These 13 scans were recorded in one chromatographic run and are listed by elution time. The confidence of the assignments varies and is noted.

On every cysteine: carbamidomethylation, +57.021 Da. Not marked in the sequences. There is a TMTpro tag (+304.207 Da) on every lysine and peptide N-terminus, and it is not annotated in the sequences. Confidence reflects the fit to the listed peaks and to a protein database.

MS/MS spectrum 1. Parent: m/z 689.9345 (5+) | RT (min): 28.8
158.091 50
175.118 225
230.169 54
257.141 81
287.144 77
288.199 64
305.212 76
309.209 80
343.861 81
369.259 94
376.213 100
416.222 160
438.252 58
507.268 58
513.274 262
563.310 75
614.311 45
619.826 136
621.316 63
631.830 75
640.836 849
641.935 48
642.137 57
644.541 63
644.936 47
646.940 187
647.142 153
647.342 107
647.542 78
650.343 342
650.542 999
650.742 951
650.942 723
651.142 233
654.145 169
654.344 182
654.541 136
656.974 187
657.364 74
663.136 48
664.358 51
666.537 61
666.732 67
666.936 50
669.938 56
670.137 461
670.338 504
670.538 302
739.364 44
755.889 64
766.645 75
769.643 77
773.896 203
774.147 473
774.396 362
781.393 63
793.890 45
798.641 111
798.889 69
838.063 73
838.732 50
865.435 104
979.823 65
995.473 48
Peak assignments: nothing assigned
Leading candidate: unidentified

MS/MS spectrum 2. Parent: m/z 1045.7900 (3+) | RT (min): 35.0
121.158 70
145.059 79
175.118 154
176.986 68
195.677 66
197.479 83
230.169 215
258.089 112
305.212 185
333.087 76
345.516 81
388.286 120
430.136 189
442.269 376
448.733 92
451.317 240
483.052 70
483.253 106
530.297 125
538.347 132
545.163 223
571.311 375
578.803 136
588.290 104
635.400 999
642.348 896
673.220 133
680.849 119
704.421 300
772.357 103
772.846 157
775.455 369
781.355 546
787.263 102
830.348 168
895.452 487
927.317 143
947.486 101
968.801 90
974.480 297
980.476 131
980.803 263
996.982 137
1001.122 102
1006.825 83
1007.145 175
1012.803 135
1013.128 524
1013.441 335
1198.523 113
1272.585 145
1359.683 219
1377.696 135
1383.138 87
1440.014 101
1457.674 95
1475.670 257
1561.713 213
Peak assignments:
  451.32 y1 +K
  538.35 y2 +S
  635.40 y3 +P
  830.35 y12²⁺
  442.27 b1 +H
  571.31 b2 +E
  642.35 b3 +A
  1475.67 b11
  704.42 y4-H3PO4
  775.46 y5-H3PO4
  1561.71 y12-H3PO4
  781.36 y12-H3PO4²⁺
  895.45 b6-H3PO4
  1272.59 b9-H2O
  1377.70 b11-H3PO4
  1457.67 b11-H2O
  1012.80 precursor-H3PO4³⁺
  145.06 internal SG
  258.09 internal PC
  430.14 internal PCGD
  483.25 internal PISGQ
  545.16 internal PCGDD
  673.22 internal PCGDDQ
  305.21 intact tag
Leading candidate: HEAPSS[Phospho]PISGQPCGDDQNAS[Phospho]PSK at M+1
Match probability: 0.70
Close rivals: HEAPS[Phospho]SPISGQPCGDDQNAS[Phospho]PSK at M+1, probability 0.15; something unlisted, probability 0.15
Same sequence; the site is what is uncertain.

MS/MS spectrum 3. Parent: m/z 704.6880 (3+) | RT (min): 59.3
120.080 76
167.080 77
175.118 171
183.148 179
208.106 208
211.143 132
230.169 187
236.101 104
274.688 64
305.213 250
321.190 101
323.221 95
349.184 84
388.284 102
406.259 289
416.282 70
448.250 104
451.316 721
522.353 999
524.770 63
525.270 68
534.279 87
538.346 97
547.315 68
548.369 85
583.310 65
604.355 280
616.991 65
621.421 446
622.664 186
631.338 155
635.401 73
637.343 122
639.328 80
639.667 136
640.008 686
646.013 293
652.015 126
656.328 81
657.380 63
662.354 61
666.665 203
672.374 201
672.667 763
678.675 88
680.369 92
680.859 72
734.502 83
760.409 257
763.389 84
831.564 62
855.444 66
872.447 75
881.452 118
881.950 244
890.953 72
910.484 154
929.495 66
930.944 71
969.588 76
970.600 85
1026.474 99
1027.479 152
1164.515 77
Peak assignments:
  451.32 y1 +K
  522.35 y2 +A
  621.42 y3 +V
  734.50 y4 +L
  416.28 y5²⁺ +P
  406.26 b1 +T
  604.36 b3 +PT
  1026.47 b7
  760.41 b5-H3PO4
  305.21 intact tag
  1027.48 b7 13C
Leading candidate: TPTSS[Phospho]PASS[Phospho]PLVAK at M+1
Match probability: 0.60
Close rivals: TPTSS[Phospho]PAS[Phospho]SPLVAK at M+1, probability 0.15; TPTS[Phospho]SPASS[Phospho]PLVAK at M+1, probability 0.15
Same sequence; the site is what is uncertain.
Protein match: Ribosomal RNA processing protein 1 homolog B (RRP1B, Q14684)
Taxon: Homo sapiens

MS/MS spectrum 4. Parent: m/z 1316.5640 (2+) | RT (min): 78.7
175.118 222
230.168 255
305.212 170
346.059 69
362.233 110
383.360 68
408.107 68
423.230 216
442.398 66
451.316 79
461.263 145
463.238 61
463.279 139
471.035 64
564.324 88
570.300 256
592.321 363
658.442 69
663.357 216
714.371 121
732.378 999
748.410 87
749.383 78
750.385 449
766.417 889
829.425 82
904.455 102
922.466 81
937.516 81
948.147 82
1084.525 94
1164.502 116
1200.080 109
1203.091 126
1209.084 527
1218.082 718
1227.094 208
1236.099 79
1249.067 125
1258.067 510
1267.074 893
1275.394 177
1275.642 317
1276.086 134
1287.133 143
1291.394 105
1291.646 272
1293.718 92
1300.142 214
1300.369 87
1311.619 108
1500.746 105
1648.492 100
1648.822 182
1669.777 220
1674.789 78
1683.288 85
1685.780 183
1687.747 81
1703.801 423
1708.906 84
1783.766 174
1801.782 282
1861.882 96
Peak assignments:
  175.12 y1 +R
  423.23 y3 +TF
  570.30 y4 +F
  766.42 y6 +PV
  1164.50 y10
  1801.78 y16
  362.23 b1 +G
  463.28 b2 +T
  592.32 b3 +E
  663.36 b4 +A
  748.41 y6-H2O
  922.47 y8-H3PO4
  1703.80 y16-H3PO4
  1783.77 y16-H2O
  732.38 b5-H3PO4
  829.43 b6-H3PO4
  564.32 a3
  1267.07 precursor-H3PO4²⁺
  305.21 intact tag
Leading candidate: GTEAS[Phospho]PPQNNSGSSS[Phospho]PVFTFR at M+1
Match probability: 0.55
Close rivals: GTEASPPQNNS[Phospho]GSSS[Phospho]PVFTFR at M+1, probability 0.25; GTEAS[Phospho]PPQNNSGSS[Phospho]SPVFTFR at M+1, probability 0.05; something unlisted, probability 0.15
Same sequence; the site is what is uncertain.
Protein match: Calmodulin-regulated spectrin-associated protein 3 (CAMSAP3, Q9P1Y5)
Taxon: Homo sapiens

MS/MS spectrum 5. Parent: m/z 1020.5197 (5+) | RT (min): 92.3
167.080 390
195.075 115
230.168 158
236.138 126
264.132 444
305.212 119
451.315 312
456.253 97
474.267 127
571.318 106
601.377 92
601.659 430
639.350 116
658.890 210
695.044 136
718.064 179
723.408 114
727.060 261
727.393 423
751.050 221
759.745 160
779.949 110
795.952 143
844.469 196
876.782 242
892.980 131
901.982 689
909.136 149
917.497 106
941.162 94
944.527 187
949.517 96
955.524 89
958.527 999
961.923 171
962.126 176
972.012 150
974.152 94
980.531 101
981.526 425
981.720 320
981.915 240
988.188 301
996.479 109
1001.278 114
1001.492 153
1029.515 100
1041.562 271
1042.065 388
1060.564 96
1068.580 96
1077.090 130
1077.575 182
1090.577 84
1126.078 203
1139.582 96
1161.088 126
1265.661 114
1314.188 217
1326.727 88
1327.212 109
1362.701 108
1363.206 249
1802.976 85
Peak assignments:
  451.32 y1 +K
  795.95 y8²⁺
  1126.08 y14²⁺
  751.05 y14³⁺
  876.78 y17³⁺ +PLS[Phospho]
  601.38 b5²⁺
  658.89 b6²⁺ +D
  723.41 b7²⁺ +E
  779.95 b8²⁺ +L
  844.47 b9²⁺ +E
  1802.98 b10 +D
  901.98 b10²⁺
  601.66 b10³⁺
  958.53 b11²⁺ +L
  639.35 b11³⁺
  1077.09 y14-H3PO4²⁺
  1265.66 y17-H3PO4²⁺
  1314.19 y18-H3PO4²⁺
  1362.70 y19-H3PO4²⁺
  892.98 b10-H2O²⁺
  949.52 b11-H2O²⁺
  1041.56 b13-H3PO4²⁺
  305.21 intact tag
  1042.07 b13-H3PO4²⁺ 13C
  1363.21 y19-H3PO4²⁺ 13C
Leading candidate: VKEVHDELEDLPS[Phospho]PPPPLS[Phospho]PPPTTS[Phospho]PHKQTEDK
Match probability: 0.70
Close rivals: VKEVHDELEDLPS[Phospho]PPPPLS[Phospho]PPPT[Phospho]TSPHKQTEDK, probability 0.10; VKEVHDELEDLPS[Phospho]PPPPLS[Phospho]PPPTT[Phospho]SPHKQTEDK, probability 0.05; something unlisted, probability 0.15
Same sequence; the site is what is uncertain.

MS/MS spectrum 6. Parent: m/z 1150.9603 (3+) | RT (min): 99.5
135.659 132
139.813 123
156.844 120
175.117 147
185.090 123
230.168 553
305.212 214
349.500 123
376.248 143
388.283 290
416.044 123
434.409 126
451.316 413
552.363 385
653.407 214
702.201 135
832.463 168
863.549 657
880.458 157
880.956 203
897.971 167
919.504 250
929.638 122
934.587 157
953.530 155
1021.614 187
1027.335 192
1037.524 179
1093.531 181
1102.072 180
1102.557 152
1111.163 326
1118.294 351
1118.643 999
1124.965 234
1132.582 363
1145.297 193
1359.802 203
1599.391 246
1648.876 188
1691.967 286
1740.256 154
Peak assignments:
  451.32 y1 +K
  552.36 y2 +T
  653.41 y3 +T
  863.55 y5 +PI
  934.59 y6 +A
  1021.61 y7 +S
  1359.80 y10 +PQL
  919.50 b7
  880.46 b12²⁺
  1132.58 b10-H3PO4
  953.53 b14-H3PO4²⁺
  1037.52 b15-NH3²⁺
  305.21 intact tag
  880.96 b12²⁺ 13C
Leading candidate: TGQAGSLSGS[Phospho]PKPFSPQLSAPITTK at M+1
Match probability: 0.70
Close rivals: TGQAGSLS[Phospho]GSPKPFSPQLSAPITTK at M+1, probability 0.10; something unlisted, probability 0.20
Same sequence; the site is what is uncertain.

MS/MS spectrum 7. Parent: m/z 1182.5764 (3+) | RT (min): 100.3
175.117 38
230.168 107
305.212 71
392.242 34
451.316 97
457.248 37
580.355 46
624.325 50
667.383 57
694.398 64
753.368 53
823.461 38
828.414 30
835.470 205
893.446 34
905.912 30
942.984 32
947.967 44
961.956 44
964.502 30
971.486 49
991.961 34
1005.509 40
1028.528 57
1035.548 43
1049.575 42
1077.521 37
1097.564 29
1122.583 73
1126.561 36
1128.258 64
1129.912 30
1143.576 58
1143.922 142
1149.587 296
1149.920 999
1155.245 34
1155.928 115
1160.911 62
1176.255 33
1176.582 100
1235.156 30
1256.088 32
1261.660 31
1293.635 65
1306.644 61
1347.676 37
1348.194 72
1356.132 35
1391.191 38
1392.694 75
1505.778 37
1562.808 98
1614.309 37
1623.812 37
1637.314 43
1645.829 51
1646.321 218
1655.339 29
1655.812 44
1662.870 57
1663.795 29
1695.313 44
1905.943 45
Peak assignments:
  175.12 y1 +R
  457.25 y4 +GPQ
  667.38 y6 +PL
  835.47 y8 +PA
  964.50 y9 +E
  1035.55 y10 +A
  1293.64 y12 +EE
  1392.69 y13 +V
  1505.78 y14 +I
  1562.81 y15 +G
  1347.68 y22²⁺
  392.24 b1 +S
  991.96 b11²⁺
  1126.56 b14²⁺ +GIV
  624.33 b3-H3PO4
  753.37 b4-H3PO4
  893.45 b10-H3PO4²⁺
  942.98 b11-H3PO4²⁺
  971.49 b12-H3PO4²⁺
  1306.64 b18-H3PO4²⁺
  1149.59 precursor-H3PO4³⁺
  1176.26 precursor-H2O³⁺
  1176.58 precursor-NH3³⁺
  305.21 intact tag
  1149.92 precursor-H3PO4³⁺ 13C
Leading candidate: SYS[Phospho]EPEKMNEVGIVEEAEPAPLGPQR at M+1
Match probability: 0.90
Close rivals: S[Phospho]YSEPEKMNEVGIVEEAEPAPLGPQR at M+1, probability 0.05
Same sequence; the site is what is uncertain.
Formula: C139[13C]14H245N34[15N]4O53PS
Backbone bonds with an ion: 12 of 25
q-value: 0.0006
Protein match: Protein Shroom3 (SHROOM3, Q8TF72)
Taxon: Homo sapiens
Order not shown by the fragments: Y2-E4, P5-V11, P19-A20, P21-L22, G23-Q25

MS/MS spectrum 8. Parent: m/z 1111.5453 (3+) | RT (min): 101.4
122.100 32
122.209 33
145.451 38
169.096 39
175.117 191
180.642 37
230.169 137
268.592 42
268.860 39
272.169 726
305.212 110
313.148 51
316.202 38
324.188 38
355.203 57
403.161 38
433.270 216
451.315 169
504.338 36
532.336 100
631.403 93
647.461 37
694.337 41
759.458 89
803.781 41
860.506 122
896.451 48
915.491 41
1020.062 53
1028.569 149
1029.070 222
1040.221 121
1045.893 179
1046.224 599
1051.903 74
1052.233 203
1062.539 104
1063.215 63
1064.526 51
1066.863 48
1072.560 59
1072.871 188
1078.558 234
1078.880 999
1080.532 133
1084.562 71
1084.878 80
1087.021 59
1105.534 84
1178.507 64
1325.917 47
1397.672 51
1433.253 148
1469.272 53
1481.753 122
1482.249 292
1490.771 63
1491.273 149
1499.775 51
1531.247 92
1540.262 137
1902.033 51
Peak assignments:
  175.12 y1 +R
  272.17 y2 +P
  1178.51 y11
  433.27 b1 +Q
  532.34 b2 +V
  631.40 b3 +V
  759.46 b4 +Q
  860.51 b5 +T
  355.20 y3-H3PO4
  896.45 y9-H3PO4
  1080.53 y11-H3PO4
  1028.57 b16-H3PO4²⁺
  504.34 a2
  1105.53 precursor-NH3³⁺
  313.15 internal TPN
  305.21 intact tag
  1029.07 b16-H3PO4²⁺ 13C
Leading candidate: QVVQTPNTVLSTPFRT[Phospho]PSNGAEGLT[Phospho]PR at M+1
Match probability: 0.45
Close rivals: QVVQTPNT[Phospho]VLSTPFRTPSNGAEGLT[Phospho]PR at M+1, probability 0.20; QVVQTPNTVLST[Phospho]PFRTPSNGAEGLT[Phospho]PR at M+1, probability 0.10; QVVQTPNTVLS[Phospho]TPFRTPSNGAEGLT[Phospho]PR at M+1, probability 0.05; something unlisted, probability 0.20
Same sequence; the site is what is uncertain.
Protein match: Cell division cycle 5-like protein (CDC5L, Q99459)
Taxon: Homo sapiens

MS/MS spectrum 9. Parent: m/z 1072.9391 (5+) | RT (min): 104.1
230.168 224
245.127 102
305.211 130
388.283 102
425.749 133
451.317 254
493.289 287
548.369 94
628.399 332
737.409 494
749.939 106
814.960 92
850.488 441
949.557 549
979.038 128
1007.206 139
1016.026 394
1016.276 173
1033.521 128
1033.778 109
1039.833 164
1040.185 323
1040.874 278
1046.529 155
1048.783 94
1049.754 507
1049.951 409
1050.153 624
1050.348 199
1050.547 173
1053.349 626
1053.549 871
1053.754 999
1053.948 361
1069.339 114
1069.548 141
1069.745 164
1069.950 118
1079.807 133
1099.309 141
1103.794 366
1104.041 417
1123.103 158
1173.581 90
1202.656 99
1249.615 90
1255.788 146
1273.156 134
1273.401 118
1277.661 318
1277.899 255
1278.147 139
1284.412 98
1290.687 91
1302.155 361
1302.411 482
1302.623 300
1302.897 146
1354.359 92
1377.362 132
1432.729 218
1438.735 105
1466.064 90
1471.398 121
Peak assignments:
  451.32 y1 +K
  1255.79 y5
  628.40 y5²⁺
  749.94 y8²⁺ +GGE
  979.04 y12²⁺
  1007.21 y19³⁺
  493.29 b2 +ST
  737.41 b4 +PF
  850.49 b5 +I
  949.56 b6 +V
  1202.66 b9-H3PO4
  1069.34 precursor-NH3⁵⁺
  305.21 intact tag
  1069.55 precursor-NH3⁵⁺ 13C
  1069.75 precursor-NH3⁵⁺ 13C2
  1069.95 precursor-NH3⁵⁺ 13C3
Leading candidate: STPFIVPSS[Phospho]PTEQEGRQDKPMDTSVLSEEGGEPFQKK at M+1
Match probability: 0.55
Close rivals: STPFIVPS[Phospho]SPTEQEGRQDKPMDTSVLSEEGGEPFQKK at M+1, probability 0.15; STPFIVPS[Phospho]SPTEQEGRQ[Deamidated]DKPMDTSVLSEEGGEPFQKK, probability 0.05; STPFIVPS[Phospho]SPTEQ[Deamidated]EGRQDKPMDTSVLSEEGGEPFQKK, probability 0.05; something unlisted, probability 0.20

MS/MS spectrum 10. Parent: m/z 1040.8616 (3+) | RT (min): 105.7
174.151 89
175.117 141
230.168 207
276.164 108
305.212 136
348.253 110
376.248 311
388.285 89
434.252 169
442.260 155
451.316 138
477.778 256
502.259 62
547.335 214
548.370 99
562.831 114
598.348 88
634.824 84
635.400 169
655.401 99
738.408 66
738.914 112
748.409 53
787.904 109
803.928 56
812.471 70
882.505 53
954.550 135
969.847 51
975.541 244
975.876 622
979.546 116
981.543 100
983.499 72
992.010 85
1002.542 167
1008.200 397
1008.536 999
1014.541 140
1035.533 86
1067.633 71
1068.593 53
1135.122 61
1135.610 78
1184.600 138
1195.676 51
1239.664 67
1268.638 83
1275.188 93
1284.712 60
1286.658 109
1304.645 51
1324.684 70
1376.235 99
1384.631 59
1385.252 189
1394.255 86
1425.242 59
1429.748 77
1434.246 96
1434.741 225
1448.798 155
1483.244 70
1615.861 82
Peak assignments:
  175.12 y1 +R
  276.16 y2 +T
  502.26 y4 +PE
  882.51 y8
  979.55 y9 +P
  1448.80 y14
  376.25 b1 +A
  655.40 b4-H3PO4
  348.25 a1
  305.21 intact tag
Leading candidate: APLS[Phospho]PSLNSRPS[Phospho]PISATPPALVPETR at M+1
Match probability: 0.25
Close rivals: APLS[Phospho]PSLNS[Phospho]RPSPISATPPALVPETR at M+1, probability 0.25; APLS[Phospho]PS[Phospho]LNSRPSPISATPPALVPETR at M+1, probability 0.25; APLS[Phospho]PSLN[Deamidated]S[Phospho]RPSPISATPPALVPETR, probability 0.10; something unlisted, probability 0.15

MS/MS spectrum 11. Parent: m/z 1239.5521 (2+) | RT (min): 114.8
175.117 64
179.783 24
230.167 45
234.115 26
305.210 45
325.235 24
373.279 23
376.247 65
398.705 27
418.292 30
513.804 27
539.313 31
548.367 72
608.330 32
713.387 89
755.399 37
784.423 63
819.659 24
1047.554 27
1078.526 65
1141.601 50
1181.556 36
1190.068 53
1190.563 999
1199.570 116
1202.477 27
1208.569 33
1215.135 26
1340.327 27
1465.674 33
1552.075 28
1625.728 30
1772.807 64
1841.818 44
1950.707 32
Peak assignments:
  175.12 y1 +R
  713.39 y6
  784.42 y7 +A
  1078.53 y9 +YM
  376.25 b1 +A
  539.31 b2 +Y
  608.33 b3-H3PO4
  755.40 b4-H3PO4
  1190.07 precursor-H3PO4²⁺
  305.21 intact tag
  1190.56 precursor-H3PO4²⁺ 13C
Leading candidate: AYS[Phospho]FCGTVEYMAPEVVNR at M+1
Match probability: 0.85
Close rivals: something unlisted, probability 0.15
Formula: C100[13C]7H163N24[15N]2O35PS2
Backbone bonds with an ion: 6 of 17
Order not shown by the fragments: S3-E9, Y10-M11, P13-N17

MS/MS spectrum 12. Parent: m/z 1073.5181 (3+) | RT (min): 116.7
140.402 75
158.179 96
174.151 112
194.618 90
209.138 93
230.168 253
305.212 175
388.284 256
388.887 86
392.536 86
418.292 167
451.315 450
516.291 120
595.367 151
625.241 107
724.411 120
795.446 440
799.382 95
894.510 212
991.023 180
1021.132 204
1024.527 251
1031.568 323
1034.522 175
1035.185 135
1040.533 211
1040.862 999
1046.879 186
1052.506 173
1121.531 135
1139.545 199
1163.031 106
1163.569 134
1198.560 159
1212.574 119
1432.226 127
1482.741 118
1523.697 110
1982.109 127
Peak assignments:
  451.32 y1 +K
  595.37 y3 +GS
  724.41 y4 +E
  795.45 y5 +A
  894.51 y6 +V
  1031.57 y7 +H
  516.29 y7²⁺
  991.02 y16²⁺
  418.29 b1 +L
  1052.51 b7-H3PO4
  1139.55 b8-H3PO4
  1040.53 precursor-H3PO4³⁺
  625.24 internal PPGEED
  305.21 intact tag
  1040.86 precursor-H3PO4³⁺ 13C
Leading candidate: LEAS[Phospho]YSDSPPGEEDLLVHVAEGSK at M+1
Match probability: 0.35
Close rivals: LEASYS[Phospho]DSPPGEEDLLVHVAEGSK at M+1, probability 0.30; LEASYSDS[Phospho]PPGEEDLLVHVAEGSK at M+1, probability 0.25
Same sequence; the site is what is uncertain.
Protein match: Autophagy-related protein 9A (ATG9A, Q7Z3C6)
Taxon: Homo sapiens

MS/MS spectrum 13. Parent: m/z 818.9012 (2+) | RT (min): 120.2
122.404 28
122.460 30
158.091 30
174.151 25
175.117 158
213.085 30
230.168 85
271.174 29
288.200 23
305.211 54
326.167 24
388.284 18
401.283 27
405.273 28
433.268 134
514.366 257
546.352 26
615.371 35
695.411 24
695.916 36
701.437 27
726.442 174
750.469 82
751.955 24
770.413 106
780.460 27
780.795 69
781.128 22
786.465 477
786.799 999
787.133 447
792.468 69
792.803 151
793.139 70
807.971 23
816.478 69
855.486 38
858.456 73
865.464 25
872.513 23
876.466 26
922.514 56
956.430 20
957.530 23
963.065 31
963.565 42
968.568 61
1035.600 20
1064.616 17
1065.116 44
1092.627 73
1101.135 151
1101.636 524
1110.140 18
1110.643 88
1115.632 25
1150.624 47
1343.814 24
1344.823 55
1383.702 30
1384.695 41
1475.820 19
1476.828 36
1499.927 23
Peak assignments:
  175.12 y1 +R
  288.20 y2 +L
  401.28 y3 +L
  514.37 y4 +L
  956.43 b6
  158.09 y1-NH3
  271.17 y2-NH3
  305.21 intact tag
Leading candidate: TGFGCES[Phospho]LLLR
Match probability: 0.65
Close rivals: AGHY[Phospho]AAS[Phospho]IIIR at M+1, probability 0.10; something unlisted, probability 0.25
The fragments do not clearly separate these candidates.

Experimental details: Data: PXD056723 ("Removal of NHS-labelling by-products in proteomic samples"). The study's record names Homo sapiens and Bos taurus. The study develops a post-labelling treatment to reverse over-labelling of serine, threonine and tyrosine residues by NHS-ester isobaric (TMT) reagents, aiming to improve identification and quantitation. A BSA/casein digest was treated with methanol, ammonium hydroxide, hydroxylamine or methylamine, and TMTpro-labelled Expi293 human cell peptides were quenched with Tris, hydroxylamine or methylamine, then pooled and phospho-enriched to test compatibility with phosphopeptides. Conditions of this sample: strain: Expi293; material: cell line tryptic peptides; treatment: pooled quench conditions; extract: phosphopeptide enriched (Zr IMAC); pooled channels: Tris, hydroxylamine, methylamine quench. Digestion enzyme: trypsin. Instrument and fragmentation method: Orbitrap Ascend, HCD.